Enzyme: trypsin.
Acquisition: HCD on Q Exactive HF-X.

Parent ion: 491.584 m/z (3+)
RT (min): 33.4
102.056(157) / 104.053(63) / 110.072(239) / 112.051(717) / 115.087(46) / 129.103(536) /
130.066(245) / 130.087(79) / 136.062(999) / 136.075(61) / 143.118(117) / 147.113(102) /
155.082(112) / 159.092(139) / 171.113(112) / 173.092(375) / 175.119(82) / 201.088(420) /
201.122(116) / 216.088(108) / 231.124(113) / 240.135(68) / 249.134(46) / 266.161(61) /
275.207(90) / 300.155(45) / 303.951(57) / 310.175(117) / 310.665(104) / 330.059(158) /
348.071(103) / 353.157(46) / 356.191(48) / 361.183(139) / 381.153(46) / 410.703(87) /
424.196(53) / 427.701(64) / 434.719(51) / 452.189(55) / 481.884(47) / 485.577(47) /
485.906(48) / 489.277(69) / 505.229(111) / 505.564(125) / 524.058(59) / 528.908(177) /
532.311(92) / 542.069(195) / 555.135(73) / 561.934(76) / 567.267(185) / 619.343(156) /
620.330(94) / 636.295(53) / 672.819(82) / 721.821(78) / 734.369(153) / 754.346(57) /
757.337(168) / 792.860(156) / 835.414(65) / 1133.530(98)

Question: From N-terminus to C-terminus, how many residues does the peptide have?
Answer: 12 residues in total.

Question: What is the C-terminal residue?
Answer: Lysine (K).

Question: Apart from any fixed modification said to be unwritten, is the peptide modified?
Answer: No, nothing to report.

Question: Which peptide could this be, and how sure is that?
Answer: KHWWTDSGAEKK
Assignment confidence: 90%

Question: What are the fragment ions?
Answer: y1 at 147.113; y2 at 275.207; y5 at 532.311; y6 at 619.343; y6²⁺ at 310.175; y7 at 734.369; y8 at 835.414; y11²⁺ at 672.819; b2 at 266.161; b6²⁺ at 427.701; y1-H2O at 129.103; y1-NH3 at 130.087; b2-NH3 at 249.134; b5-H2O²⁺ at 361.183; parent-H2O³⁺ at 485.577; parent-NH3³⁺ at 485.906; imm E at 102.056; imm H at 110.072; imm W at 159.092

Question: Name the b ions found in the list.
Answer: b2 and b6.

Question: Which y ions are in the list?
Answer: y1, y2, y5, y6, y7, y8 and y11.

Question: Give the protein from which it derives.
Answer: Collagen alpha-1(III) chain (Col3a1, P08121), residues 1311 to 1322.

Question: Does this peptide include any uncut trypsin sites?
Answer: 2 in total, after K1 and K11.